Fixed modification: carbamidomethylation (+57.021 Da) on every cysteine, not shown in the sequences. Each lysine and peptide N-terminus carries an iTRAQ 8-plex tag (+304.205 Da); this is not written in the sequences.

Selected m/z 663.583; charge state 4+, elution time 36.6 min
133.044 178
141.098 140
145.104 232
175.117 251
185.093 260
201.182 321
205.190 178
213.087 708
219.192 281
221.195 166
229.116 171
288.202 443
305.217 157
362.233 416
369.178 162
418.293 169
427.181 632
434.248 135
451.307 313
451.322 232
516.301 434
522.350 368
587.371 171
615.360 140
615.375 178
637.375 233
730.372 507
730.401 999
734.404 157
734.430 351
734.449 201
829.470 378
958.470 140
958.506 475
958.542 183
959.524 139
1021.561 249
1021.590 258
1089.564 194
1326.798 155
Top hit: GPGVDVEMPDVDLECPDAK (confident, 99%)
Theoretical neutral mass: 2650.3080 Da
Matched intensity: 46%
Bond coverage: 11 of 18
Stretches of unproven order: P2-G3, P9-C15
Marked peaks:
- 730.40: b5
- 427.18: int(PDVD)
- 958.51: b7
- 516.30: b3
- 362.23: b1
- 829.47: b6
- 522.35: y2
- 734.43: y4
- 637.38: y3
- 451.32: y1
- 1089.56: b8
- 133.04: C(cam) immonium
- 615.38: b4
- 369.18: int(PGVD)

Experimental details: The sample was prepared from Felis catus. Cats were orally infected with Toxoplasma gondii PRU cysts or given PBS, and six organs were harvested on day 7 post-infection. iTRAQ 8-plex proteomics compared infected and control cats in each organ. Conditions of this sample: time: 7 days post-infection. The digest was prepared with trypsin. The instrument used was TripleTOF 5600.